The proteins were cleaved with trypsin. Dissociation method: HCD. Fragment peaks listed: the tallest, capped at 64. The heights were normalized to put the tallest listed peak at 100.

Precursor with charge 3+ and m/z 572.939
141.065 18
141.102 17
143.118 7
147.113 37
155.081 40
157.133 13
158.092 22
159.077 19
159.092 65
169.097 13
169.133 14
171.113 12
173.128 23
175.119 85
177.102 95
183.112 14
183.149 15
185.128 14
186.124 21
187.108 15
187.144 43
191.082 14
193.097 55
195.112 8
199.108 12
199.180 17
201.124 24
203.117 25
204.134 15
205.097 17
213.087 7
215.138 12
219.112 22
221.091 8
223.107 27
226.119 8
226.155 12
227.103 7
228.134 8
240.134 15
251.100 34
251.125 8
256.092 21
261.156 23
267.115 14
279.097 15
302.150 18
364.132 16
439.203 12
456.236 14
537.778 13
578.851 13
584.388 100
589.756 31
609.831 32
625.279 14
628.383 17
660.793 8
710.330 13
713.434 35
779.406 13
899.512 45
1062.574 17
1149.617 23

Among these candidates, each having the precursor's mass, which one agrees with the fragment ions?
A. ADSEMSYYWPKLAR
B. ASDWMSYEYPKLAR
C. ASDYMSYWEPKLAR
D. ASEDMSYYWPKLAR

The answer is C, ASDYMSYWEPKLAR. Per candidate, the matched b and y ions number 2 for A, 3 for B, 7 for C and 3 for D.

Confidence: near certain, 99%
Fragment assignments:
141.065  b2-H2O
158.092  y1-NH3
159.077  b2
159.092  imm. W
175.119  y1
256.092  b3-H2O
584.388  y5
713.434  y6
899.512  y7
1062.574  y8
1149.617  y9